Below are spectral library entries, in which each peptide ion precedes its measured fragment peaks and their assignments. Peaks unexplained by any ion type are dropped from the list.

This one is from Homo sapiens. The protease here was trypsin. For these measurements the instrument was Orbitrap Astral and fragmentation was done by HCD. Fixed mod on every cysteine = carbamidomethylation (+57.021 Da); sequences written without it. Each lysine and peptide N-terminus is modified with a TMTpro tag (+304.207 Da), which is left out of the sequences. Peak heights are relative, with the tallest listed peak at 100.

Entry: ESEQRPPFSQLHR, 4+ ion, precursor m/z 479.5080
110.071: 29 <imm. H>
112.086: 8 <imm. R-NH3>
156.592: 10 <y2++>
175.119: 55 <y1>
295.151: 10 <y2-NH3>
305.214: 18 <whole tag>
312.177: 44 <y2>
425.262: 36 <y3>
434.256: 32 <b1>
458.741: 11 <b5-H2O++>
467.748: 100 <b5++>
503.278: 14 <b2-H2O>
516.275: 23 <b6++>
521.290: 11 <b2>
536.291: 13 <y4-NH3>
553.321: 17 <y4>
560.311: 7 <y9-H2O++>
623.327: 10 <y5-NH3>
624.339: 34 <y10-H2O++>
633.344: 11 <y10++>
638.336: 12 <b8++>
640.351: 26 <y5>
650.331: 12 <b3>
672.847: 13 <b9-H2O++>
681.854: 7 <b9++>
697.868: 8 <y11++>
732.873: 7 <y12-NH3++>
Confidence: 99%

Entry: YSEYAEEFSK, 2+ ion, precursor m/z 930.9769
305.215: 80 <whole tag>
440.280: 27 <a1>
451.321: 57 <y1>
538.358: 53 <y2>
656.358: 25 <a3>
684.352: 100 <b3>
685.418: 62 <y3>
819.424: 48 <a4>
847.411: 36 <b4>
918.452: 38 <b5>
1047.496: 30 <b6>
1176.530: 28 <b7>
Confidence: 99%

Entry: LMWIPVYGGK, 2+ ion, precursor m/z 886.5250
305.214: 36 <whole tag>
390.305: 34 <a1>
418.299: 91 <b1>
451.324: 13 <y1>
508.342: 10 <y2>
521.348: 8 <a2>
549.337: 69 <b2>
565.363: 35 <y3>
707.426: 49 <a3>
728.427: 35 <y4>
735.418: 100 <b3>
848.501: 61 <b4>
924.545: 83 <y6>
Confidence: 99%